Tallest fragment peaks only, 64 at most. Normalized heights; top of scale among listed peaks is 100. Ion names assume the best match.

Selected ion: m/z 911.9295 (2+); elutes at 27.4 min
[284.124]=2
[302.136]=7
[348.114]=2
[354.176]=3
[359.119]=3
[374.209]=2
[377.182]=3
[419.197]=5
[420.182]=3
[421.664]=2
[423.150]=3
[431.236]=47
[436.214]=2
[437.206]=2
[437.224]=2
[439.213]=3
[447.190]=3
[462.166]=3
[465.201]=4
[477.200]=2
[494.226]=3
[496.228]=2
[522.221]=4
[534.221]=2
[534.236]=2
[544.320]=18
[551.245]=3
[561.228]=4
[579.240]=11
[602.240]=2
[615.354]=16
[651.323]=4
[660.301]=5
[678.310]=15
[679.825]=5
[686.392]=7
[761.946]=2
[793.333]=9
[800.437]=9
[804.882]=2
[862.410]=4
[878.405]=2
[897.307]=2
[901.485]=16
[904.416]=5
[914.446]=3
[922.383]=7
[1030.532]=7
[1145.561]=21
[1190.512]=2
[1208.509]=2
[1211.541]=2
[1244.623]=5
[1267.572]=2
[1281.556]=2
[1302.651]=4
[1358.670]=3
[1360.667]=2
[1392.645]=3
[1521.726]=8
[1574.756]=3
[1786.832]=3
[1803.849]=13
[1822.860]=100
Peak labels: {"y3 +QAR": 374.21, "y4 +G": 431.24, "y5 +I": 544.32, "y6 +A": 615.35, "y7 +A": 686.39, "y8 +N": 800.44, "y9 +T": 901.49, "y10 +E": 1030.53, "y11 +D": 1145.56, "y12 +V": 1244.62, "y13 2+ +G": 651.32, "y14 +G": 1358.67, "y14 2+": 679.83, "y15 +Y": 1521.73, "y16 2+ +S": 804.88, "y17 2+ +D": 862.41, "b3 +VDS": 302.14, "b4 +Y": 465.20, "b5 +G": 522.22, "b6 +G": 579.24, "b7 +V": 678.31, "b8 +D": 793.33, "b9 +E": 922.38, "b12 +TNA": 1208.51, "b14 +AI": 1392.65, "b3-H2O": 284.12, "b4-H2O": 447.19, "b6-H2O": 561.23, "b7-H2O": 660.30, "b12-H2O": 1190.51, "a4": 437.21, "a5": 494.23, "a6": 551.25, "precursor": 1822.86, "YGGV internal": 377.18, "DSYG internal": 423.15}
Proposed peptide: VDSYGGVDETNAAIGQAR
Posterior probability: 99%
Modified residues: none; Elemental formula: C75H119N23O30; Error: -2.7 ppm; Matched intensity: 81%; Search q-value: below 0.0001; From protein: Corrinoid adenosyltransferase (CCNA_00766, A0A0H3C685); Organism: Caulobacter vibrioides

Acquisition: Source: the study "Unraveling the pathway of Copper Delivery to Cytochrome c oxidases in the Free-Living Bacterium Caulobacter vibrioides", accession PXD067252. The origin of the sample is Caulobacter vibrioides NA1000. Sample conditions: strain: NA1000; material: whole cells. Proteolytic enzyme: trypsin. The measurements were made on timsTOF Pro.